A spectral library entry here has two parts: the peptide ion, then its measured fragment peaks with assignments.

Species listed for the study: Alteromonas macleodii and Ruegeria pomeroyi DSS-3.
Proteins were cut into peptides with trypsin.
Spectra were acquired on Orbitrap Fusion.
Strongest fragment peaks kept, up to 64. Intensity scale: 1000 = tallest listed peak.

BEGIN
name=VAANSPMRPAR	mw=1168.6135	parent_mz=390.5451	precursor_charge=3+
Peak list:
> 157.0613  38
> 158.0929  41 "y1-17"
> 159.0769  15
> 167.0342  26
> 169.0614  16
> 169.0975  31 "int(PA)"
> 169.1341  33
> 171.1130  155 "b2"
> 174.0878  16 "int(NS-28)"
> 175.1192  241 "y1"
> 181.0970  58
> 186.0875  85 "int(AN)"
> 202.0832  33 "int(NS)"
> 240.5789  164
> 241.5768  68
> 246.1563  61 "y2"
> 255.1094  26 "int(ANS-18)"
> 257.1254  27 "int(AAN)"
> 264.5799  63
> 273.1204  29 "int(ANS)"
> 284.1546  32
> 300.0602  181
> 302.0570  45
> 326.1842  29 "y3-17"
> 343.2096  132 "y3"
> 344.1573  14 "int(AANS)"
> 355.6916  99 "y6-17^2"
> 364.2065  67 "y6^2"
> 368.1764  30
> 375.1997  15
> 384.2311  50
> 395.7198  31
> 397.7120  124
> 399.2109  44 "y7-17^2"
> 407.7198  74 "y7^2"
> 408.2265  34
> 419.7500  29
> 440.2611  70
> 456.2318  47 "y8-17^2"
> 464.7433  138 "y8^2"
> 470.7319  15
> 475.2662  34
> 482.2856  40 "y4-17"
> 483.7802  49
> 491.2614  23 "y9-18^2"
> 491.7549  41
> 500.2617  840 "y9^2"
> 504.2776  28
> 517.2709  15
> 526.7751  36 "y10-18^2"
> 527.2710  41 "y10-17^2"
> 535.7806  1000 "y10^2"
> 613.3257  53 "y5-17"
> 614.3259  135
> 685.3795  14
> 710.3779  170 "y6-17"
> 727.3990  28 "y6"
> 797.4061  94 "y7-17"
> 825.3981  23
> 843.4207  26
> 868.4484  31
> 896.4397  16
> 911.4507  14 "y8-17"
> 914.4503  15
END
Confidence: 0.99

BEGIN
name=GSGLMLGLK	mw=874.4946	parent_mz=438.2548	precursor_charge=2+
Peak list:
> 156.0768  105
> 157.1338  73
> 158.0925  86
> 159.0765  93
> 165.1022  43
> 171.1128  114
> 173.1282  657
> 175.1186  281
> 181.0969  140
> 183.1490  137
> 184.0716  280 "b3-18"
> 191.1174  459
> 197.1285  93
> 201.1229  344
> 202.0823  89 "b3"
> 208.1085  80
> 209.0924  116
> 211.1444  42
> 217.1360  152
> 219.1129  229
> 219.1343  408
> 227.1756  81
> 228.1350  41
> 229.1185  79
> 245.1315  211
> 246.1565  74
> 257.1318  87
> 260.1966  343 "y2"
> 269.1608  124
> 276.1346  122
> 276.1668  98
> 287.1713  156
> 302.1522  435 "int(GLM)"
> 308.1611  88
> 317.2181  584 "y3"
> 331.2353  81
> 340.2569  57
> 344.1455  103
> 359.1754  72
> 365.1816  89
> 370.2169  41
> 383.1924  65
> 387.2434  103
> 415.1831  151
> 415.2391  89 "int(GLML)"
> 423.2349  267
> 428.7602  62
> 429.2478  164 "parent-18^2"
> 430.3022  667 "y4"
> 446.2640  42
> 472.2575  42
> 483.2341  125
> 484.2311  97
> 494.2739  140
> 502.3365  84
> 551.2921  255
> 561.3421  1000 "y5"
> 568.3251  77
> 596.3204  70
> 652.3395  67
> 674.3816  180
> 674.4220  163 "y6"
> 731.4474  799 "y7"
> 766.3539  108
END
Confidence: 0.99

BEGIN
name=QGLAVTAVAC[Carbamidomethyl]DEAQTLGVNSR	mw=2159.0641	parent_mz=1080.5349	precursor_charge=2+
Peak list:
> 168.0760  35 "b2-18"
> 171.1128  49 "int(GL)"
> 173.0923  34 "int(TA)"
> 175.1183  188 "y1"
> 186.0869  147 "b2"
> 242.1489  155 "int(GLA)"
> 254.1497  72
> 258.1435  53
> 262.1491  53 "y2"
> 281.1584  44 "b3-18"
> 282.1433  176 "b3-17"
> 299.1708  384 "b3"
> 325.1852  227 "int(QTL-18)"
> 341.2182  54 "int(GLAV)"
> 343.1950  55 "int(QTL)"
> 352.1975  145 "b4-18"
> 353.1800  266 "b4-17"
> 356.1925  59
> 370.2067  203 "b4"
> 376.1935  154 "y3"
> 396.2179  42
> 424.2541  122
> 441.2793  66 "a5"
> 452.2498  135 "b5-17"
> 453.2459  61
> 469.2770  123 "b5"
> 524.2824  57
> 532.2822  292 "y5"
> 535.2860  154
> 552.3089  52 "b6-18"
> 553.2982  65 "b6-17"
> 623.3492  132 "b7-18"
> 624.3364  125 "b7-17"
> 641.3597  54 "b7"
> 645.3642  76 "y6"
> 746.4121  117 "y7"
> 779.3508  123
> 826.4487  166
> 827.4678  66
> 874.4701  70 "y8"
> 1058.5204  60
> 1063.0188  48
> 1071.5254  215 "parent-18^2"
> 1074.5765  216
> 1189.5778  149 "y11"
> 1334.6270  120
> 1349.6136  380 "y12"
> 1420.6429  1000 "y13"
> 1421.6292  596
> 1519.7124  468 "y14"
> 1585.8422  70
> 1590.7498  442 "y15"
> 1691.7976  759 "y16"
> 1693.8329  62
> 1790.8615  76 "y17"
> 1791.8589  155 "y17 iso1"
> 1861.9153  63 "y18"
END
Confidence: 0.99

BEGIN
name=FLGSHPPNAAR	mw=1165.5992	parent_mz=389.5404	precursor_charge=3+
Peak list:
> 156.0769  30
> 158.0924  42 "y1-17"
> 171.0764  121
> 175.1189  177 "y1"
> 178.1338  26
> 179.0927  25
> 197.1031  30 "int(SH-28)"
> 207.1127  56
> 212.1024  25 "int(PN)"
> 213.0981  23
> 219.0795  104
> 220.1191  32
> 225.0982  38 "int(SH)"
> 233.1647  299 "a2"
> 234.0986  99
> 235.0824  27
> 235.1214  28
> 236.1143  26
> 244.0931  26
> 246.0984  202
> 252.1089  93
> 254.1247  35
> 261.1600  25 "b2"
> 264.1087  121 "int(GSH-18)"
> 264.6480  45 "y5^2"
> 271.1766  18
> 282.1196  168 "int(GSH)"
> 288.2025  26
> 309.1558  21 "int(PPN)"
> 313.1743  257 "y6^2"
> 323.1460  84
> 340.1722  36
> 345.2243  204
> 349.1981  38
> 367.2089  57
> 372.6990  35
> 377.1934  26
> 380.1924  20 "int(PPNA)"
> 381.7034  75 "y7^2"
> 395.2036  41 "int(LGSH)"
> 399.2351  19
> 416.2621  65
> 417.1918  18
> 421.2073  29
> 431.2348  35 "y4"
> 434.1766  23
> 451.2033  177
> 453.7303  84 "y9^2"
> 460.2513  82
> 468.2573  23
> 469.2390  32
> 510.2737  58 "y10^2"
> 511.2672  27 "y5-17"
> 514.2678  20
> 528.2200  28
> 528.2889  270 "y5"
> 531.2888  335
> 536.2918  19
> 564.2888  87
> 565.3010  55
> 602.3260  43
> 607.3309  22
> 608.3162  77 "y6-17"
> 625.3411  1000 "y6"
END
Confidence: 0.99